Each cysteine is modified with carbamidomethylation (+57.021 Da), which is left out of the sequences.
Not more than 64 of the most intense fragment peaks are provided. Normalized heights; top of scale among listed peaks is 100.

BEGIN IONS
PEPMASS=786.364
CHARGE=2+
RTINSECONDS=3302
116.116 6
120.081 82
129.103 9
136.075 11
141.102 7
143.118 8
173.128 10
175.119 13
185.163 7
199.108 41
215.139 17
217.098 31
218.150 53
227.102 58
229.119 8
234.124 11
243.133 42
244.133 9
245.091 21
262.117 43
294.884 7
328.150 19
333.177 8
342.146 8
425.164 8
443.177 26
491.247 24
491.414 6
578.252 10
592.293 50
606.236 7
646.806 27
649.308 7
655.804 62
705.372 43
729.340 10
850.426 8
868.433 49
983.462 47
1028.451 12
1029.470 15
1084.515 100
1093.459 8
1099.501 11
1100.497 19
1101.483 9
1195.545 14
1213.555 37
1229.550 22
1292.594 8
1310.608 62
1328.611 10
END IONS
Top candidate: unidentified
Measured neutral mass: 1570.713 Da

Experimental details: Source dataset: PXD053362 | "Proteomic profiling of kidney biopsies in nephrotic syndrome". The sample analysed here came from Homo sapiens. Conditions of this sample: material: laser-microdissected kidney biopsy tissue (FFPE); clinical group: idiopathic nephrotic syndrome. The digestion used trypsin. These are HCD spectra acquired on Orbitrap Exploris 480.